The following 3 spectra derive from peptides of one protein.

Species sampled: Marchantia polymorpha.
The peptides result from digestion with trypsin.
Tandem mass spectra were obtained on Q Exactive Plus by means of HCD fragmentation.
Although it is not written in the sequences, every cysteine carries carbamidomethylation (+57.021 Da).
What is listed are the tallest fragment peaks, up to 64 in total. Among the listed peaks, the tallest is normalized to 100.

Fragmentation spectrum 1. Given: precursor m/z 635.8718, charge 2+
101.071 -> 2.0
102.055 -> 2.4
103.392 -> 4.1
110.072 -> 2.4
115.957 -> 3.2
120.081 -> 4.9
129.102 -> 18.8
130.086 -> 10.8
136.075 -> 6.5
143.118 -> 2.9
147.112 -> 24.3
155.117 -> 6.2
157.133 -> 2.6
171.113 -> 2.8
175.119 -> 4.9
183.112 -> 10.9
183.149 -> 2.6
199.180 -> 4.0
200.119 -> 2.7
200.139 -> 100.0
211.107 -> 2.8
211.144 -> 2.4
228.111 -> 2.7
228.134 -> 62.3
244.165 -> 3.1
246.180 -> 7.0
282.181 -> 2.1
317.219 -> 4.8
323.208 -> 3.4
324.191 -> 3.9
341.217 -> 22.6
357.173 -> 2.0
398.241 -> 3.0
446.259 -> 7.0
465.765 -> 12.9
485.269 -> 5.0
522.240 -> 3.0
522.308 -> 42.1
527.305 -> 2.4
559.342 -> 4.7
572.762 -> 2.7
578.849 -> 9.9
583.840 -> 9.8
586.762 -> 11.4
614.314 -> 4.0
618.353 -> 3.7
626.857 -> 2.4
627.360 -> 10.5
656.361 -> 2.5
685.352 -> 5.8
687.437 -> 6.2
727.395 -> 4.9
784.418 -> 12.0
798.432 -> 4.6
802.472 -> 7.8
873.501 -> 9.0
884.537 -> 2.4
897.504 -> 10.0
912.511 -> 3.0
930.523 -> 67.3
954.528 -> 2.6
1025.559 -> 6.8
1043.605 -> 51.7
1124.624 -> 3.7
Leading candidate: NLLGADKIEAVK (prob. 0.99)
Explained peaks:
101.071 -> 2.0 "unknown"
102.055 -> 2.4 "imm. E"
103.392 -> 4.1 "unknown"
110.072 -> 2.4 "unknown"
115.957 -> 3.2 "unknown"
120.081 -> 4.9 "unknown"
129.102 -> 18.8 "y_1-H2O"
130.086 -> 10.8 "y_1-NH3"
136.075 -> 6.5 "unknown"
143.118 -> 2.9 "int. LG-CO"
147.112 -> 24.3 "y_1"
155.117 -> 6.2 "unknown"
157.133 -> 2.6 "unknown"
171.113 -> 2.8 "int. LG"
175.119 -> 4.9 "unknown"
183.112 -> 10.9 "unknown"
183.149 -> 2.6 "unknown"
199.180 -> 4.0 "unknown"
200.119 -> 2.7 "unknown"
200.139 -> 100.0 "a_2"
211.107 -> 2.8 "b_2-NH3"
211.144 -> 2.4 "unknown"
228.111 -> 2.7 "unknown"
228.134 -> 62.3 "b_2"
244.165 -> 3.1 "unknown"
246.180 -> 7.0 "y_2"
282.181 -> 2.1 "unknown"
317.219 -> 4.8 "y_3"
323.208 -> 3.4 "b_3-H2O"
324.191 -> 3.9 "b_3-NH3"
341.217 -> 22.6 "b_3"
357.173 -> 2.0 "int. LGAD"
398.241 -> 3.0 "b_4"
446.259 -> 7.0 "y_4"
465.765 -> 12.9 "y_9^2"
485.269 -> 5.0 "unknown"
522.240 -> 3.0 "unknown"
522.308 -> 42.1 "y_10^2"
527.305 -> 2.4 "unknown"
559.342 -> 4.7 "y_5"
572.762 -> 2.7 "unknown"
578.849 -> 9.9 "y_11^2"
583.840 -> 9.8 "unknown"
586.762 -> 11.4 "unknown"
614.314 -> 4.0 "unknown"
618.353 -> 3.7 "unknown"
626.857 -> 2.4 "unknown"
627.360 -> 10.5 "precursor-NH3^2"
656.361 -> 2.5 "unknown"
685.352 -> 5.8 "unknown"
687.437 -> 6.2 "y_6"
727.395 -> 4.9 "unknown"
784.418 -> 12.0 "unknown"
798.432 -> 4.6 "unknown"
802.472 -> 7.8 "y_7"
873.501 -> 9.0 "y_8"
884.537 -> 2.4 "unknown"
897.504 -> 10.0 "unknown"
912.511 -> 3.0 "y_9-H2O"
930.523 -> 67.3 "y_9"
954.528 -> 2.6 "b_9"
1025.559 -> 6.8 "b_10"
1043.605 -> 51.7 "y_10"
1124.624 -> 3.7 "b_11"

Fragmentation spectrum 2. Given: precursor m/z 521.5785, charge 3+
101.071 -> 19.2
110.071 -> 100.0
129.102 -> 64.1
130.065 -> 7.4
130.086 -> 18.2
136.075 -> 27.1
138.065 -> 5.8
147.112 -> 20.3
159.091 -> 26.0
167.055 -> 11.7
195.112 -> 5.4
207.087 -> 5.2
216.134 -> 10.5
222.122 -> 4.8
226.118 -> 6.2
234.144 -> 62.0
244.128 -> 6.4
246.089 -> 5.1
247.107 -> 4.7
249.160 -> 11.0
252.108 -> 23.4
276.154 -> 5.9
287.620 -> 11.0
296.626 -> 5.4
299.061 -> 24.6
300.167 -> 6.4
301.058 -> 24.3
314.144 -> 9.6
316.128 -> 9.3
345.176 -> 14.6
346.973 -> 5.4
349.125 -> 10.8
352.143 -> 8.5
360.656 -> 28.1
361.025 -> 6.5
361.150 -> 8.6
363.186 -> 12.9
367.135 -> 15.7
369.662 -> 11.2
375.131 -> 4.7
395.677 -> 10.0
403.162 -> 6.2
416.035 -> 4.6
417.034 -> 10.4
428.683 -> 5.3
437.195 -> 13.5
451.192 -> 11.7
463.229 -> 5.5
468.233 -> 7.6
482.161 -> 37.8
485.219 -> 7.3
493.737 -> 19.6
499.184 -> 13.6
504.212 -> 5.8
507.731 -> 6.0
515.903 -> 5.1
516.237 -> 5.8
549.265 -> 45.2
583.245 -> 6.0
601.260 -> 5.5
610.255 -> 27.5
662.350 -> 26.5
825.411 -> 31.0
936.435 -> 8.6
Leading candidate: HNDDKQYIWESK (prob. 0.99)
Explained peaks:
101.071 -> 19.2 "imm. Q"
110.071 -> 100.0 "imm. H"
129.102 -> 64.1 "y_1-H2O"
130.065 -> 7.4 "unknown"
130.086 -> 18.2 "y_1-NH3"
136.075 -> 27.1 "imm. Y"
138.065 -> 5.8 "unknown"
147.112 -> 20.3 "y_1"
159.091 -> 26.0 "imm. W"
167.055 -> 11.7 "unknown"
195.112 -> 5.4 "unknown"
207.087 -> 5.2 "unknown"
216.134 -> 10.5 "y_2-H2O"
222.122 -> 4.8 "unknown"
226.118 -> 6.2 "unknown"
234.144 -> 62.0 "y_2"
244.128 -> 6.4 "int. DK"
246.089 -> 5.1 "unknown"
247.107 -> 4.7 "unknown"
249.160 -> 11.0 "unknown"
252.108 -> 23.4 "b_2"
276.154 -> 5.9 "unknown"
287.620 -> 11.0 "unknown"
296.626 -> 5.4 "b_5-H2O^2"
299.061 -> 24.6 "unknown"
300.167 -> 6.4 "int. IW"
301.058 -> 24.3 "unknown"
314.144 -> 9.6 "unknown"
316.128 -> 9.3 "int. WE"
345.176 -> 14.6 "y_3-H2O"
346.973 -> 5.4 "unknown"
349.125 -> 10.8 "b_3-H2O"
352.143 -> 8.5 "unknown"
360.656 -> 28.1 "b_6-H2O^2"
361.025 -> 6.5 "unknown"
361.150 -> 8.6 "b_6-NH3^2"
363.186 -> 12.9 "y_3"
367.135 -> 15.7 "b_3"
369.662 -> 11.2 "b_6^2"
375.131 -> 4.7 "unknown"
395.677 -> 10.0 "unknown"
403.162 -> 6.2 "int. WES"
416.035 -> 4.6 "unknown"
417.034 -> 10.4 "unknown"
428.683 -> 5.3 "unknown"
437.195 -> 13.5 "unknown"
451.192 -> 11.7 "b_7^2"
463.229 -> 5.5 "int. YIW"
468.233 -> 7.6 "y_7-H2O^2"
482.161 -> 37.8 "b_4"
485.219 -> 7.3 "unknown"
493.737 -> 19.6 "unknown"
499.184 -> 13.6 "unknown"
504.212 -> 5.8 "unknown"
507.731 -> 6.0 "b_8^2"
515.903 -> 5.1 "precursor-NH3^3"
516.237 -> 5.8 "precursor-NH3^3 iso1"
549.265 -> 45.2 "y_4"
583.245 -> 6.0 "unknown"
601.260 -> 5.5 "unknown"
610.255 -> 27.5 "b_5"
662.350 -> 26.5 "y_5"
825.411 -> 31.0 "y_6"
936.435 -> 8.6 "y_7-NH3"

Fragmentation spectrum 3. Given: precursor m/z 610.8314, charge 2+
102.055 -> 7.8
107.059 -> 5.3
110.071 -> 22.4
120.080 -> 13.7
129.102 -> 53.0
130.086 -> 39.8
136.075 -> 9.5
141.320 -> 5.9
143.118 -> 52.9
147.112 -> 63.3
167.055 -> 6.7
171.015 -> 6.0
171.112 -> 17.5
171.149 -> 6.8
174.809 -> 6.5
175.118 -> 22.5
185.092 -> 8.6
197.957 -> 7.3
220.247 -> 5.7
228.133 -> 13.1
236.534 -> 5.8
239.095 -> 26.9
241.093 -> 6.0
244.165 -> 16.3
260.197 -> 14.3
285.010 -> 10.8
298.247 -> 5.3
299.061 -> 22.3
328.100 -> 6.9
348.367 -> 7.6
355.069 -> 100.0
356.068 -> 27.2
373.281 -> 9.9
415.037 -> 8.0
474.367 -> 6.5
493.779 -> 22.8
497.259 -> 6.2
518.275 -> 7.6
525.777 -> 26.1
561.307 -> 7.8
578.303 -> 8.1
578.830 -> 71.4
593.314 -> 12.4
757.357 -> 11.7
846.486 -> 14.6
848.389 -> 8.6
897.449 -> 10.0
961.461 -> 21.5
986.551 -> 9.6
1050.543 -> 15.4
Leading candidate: GIGM[Oxidation]TKEDLIK (prob. 0.99)
Explained peaks:
102.055 -> 7.8 "imm. E"
107.059 -> 5.3 "unknown"
110.071 -> 22.4 "unknown"
120.080 -> 13.7 "unknown"
129.102 -> 53.0 "y_1-H2O"
130.086 -> 39.8 "y_1-NH3"
136.075 -> 9.5 "unknown"
141.320 -> 5.9 "unknown"
143.118 -> 52.9 "a_2"
147.112 -> 63.3 "y_1"
167.055 -> 6.7 "unknown"
171.015 -> 6.0 "unknown"
171.112 -> 17.5 "b_2"
171.149 -> 6.8 "unknown"
174.809 -> 6.5 "unknown"
175.118 -> 22.5 "unknown"
185.092 -> 8.6 "unknown"
197.957 -> 7.3 "unknown"
220.247 -> 5.7 "unknown"
228.133 -> 13.1 "b_3"
236.534 -> 5.8 "unknown"
239.095 -> 26.9 "unknown"
241.093 -> 6.0 "unknown"
244.165 -> 16.3 "unknown"
260.197 -> 14.3 "y_2"
285.010 -> 10.8 "unknown"
298.247 -> 5.3 "unknown"
299.061 -> 22.3 "unknown"
328.100 -> 6.9 "unknown"
348.367 -> 7.6 "unknown"
355.069 -> 100.0 "unknown"
356.068 -> 27.2 "unknown"
373.281 -> 9.9 "y_3"
415.037 -> 8.0 "unknown"
474.367 -> 6.5 "unknown"
493.779 -> 22.8 "y_9-CH4SO^2"
497.259 -> 6.2 "y_8^2"
518.275 -> 7.6 "unknown"
525.777 -> 26.1 "y_9^2"
561.307 -> 7.8 "unknown"
578.303 -> 8.1 "unknown"
578.830 -> 71.4 "precursor-CH4SO^2"
593.314 -> 12.4 "unknown"
757.357 -> 11.7 "unknown"
846.486 -> 14.6 "y_7"
848.389 -> 8.6 "b_8"
897.449 -> 10.0 "unknown"
961.461 -> 21.5 "b_9"
986.551 -> 9.6 "y_9-CH4SO"
1050.543 -> 15.4 "y_9"

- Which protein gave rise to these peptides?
  Endoplasmin homolog (AXG93_4324s1130, A0A176VZX9).

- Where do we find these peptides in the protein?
  GIGMTKEDLIK (160-170), HNDDKQYIWESK (219-230), NLLGADKIEAVK (658-669).

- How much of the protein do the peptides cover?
  Coverage = 35/844 residues = 4%.